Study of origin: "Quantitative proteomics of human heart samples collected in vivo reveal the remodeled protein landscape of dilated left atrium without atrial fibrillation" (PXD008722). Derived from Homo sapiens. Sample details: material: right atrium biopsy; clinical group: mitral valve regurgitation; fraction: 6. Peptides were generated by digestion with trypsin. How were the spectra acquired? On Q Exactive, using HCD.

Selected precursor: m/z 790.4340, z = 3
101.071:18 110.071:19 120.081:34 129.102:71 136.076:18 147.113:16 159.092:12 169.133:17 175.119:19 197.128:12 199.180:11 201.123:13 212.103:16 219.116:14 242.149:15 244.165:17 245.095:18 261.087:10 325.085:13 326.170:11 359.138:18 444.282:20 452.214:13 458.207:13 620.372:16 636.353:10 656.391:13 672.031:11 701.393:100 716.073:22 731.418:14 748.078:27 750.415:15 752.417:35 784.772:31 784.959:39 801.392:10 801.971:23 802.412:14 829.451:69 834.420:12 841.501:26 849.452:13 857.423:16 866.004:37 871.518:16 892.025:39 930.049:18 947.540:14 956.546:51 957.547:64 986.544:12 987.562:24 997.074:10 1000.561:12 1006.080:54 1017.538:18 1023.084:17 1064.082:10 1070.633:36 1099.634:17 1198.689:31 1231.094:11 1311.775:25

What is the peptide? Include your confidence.
NPM[Oxidation]VETLGTVLQLKQPLNTTR [confident, 99%]

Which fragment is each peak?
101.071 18 imm(Q)
110.071 19 ?
120.081 34 ?
129.102 71 ?
136.076 18 ?
147.113 16 ?
159.092 12 ?
169.133 17 ?
175.119 19 y1
197.128 12 ?
199.180 11 ?
201.123 13 int(TV)
212.103 16 b2
219.116 14 ?
242.149 15 int(LQ)
244.165 17 ?
245.095 18 int(PM[Oxidation])
261.087 10 ?
325.085 13 ?
326.170 11 ?
359.138 18 b3
444.282 20 ?
452.214 13 ?
458.207 13 b4
620.372 16 ?
636.353 10 ?
656.391 13 y11(2+)
672.031 11 ?
701.393 100 y6
716.073 22 ?
731.418 14 ?
748.078 27 ?
750.415 15 ?
752.417 35 y20(3+)
784.772 31 ?
784.959 39 y14(2+)
801.392 10 ?
801.971 23 ?
802.412 14 ?
829.451 69 y7
834.420 12 ?
841.501 26 y15(2+)
849.452 13 ?
857.423 16 ?
866.004 37 ?
871.518 16 ?
892.025 39 y16(2+)
930.049 18 ?
947.540 14 y17-H2O(2+)
956.546 51 y17(2+)
957.547 64 y8
986.544 12 ?
987.562 24 ?
997.074 10 y18-H2O(2+)
1000.561 12 ?
1006.080 54 y18(2+)
1017.538 18 ?
1023.084 17 ?
1064.082 10 ?
1070.633 36 y9
1099.634 17 ?
1198.689 31 y10
1231.094 11 ?
1311.775 25 y11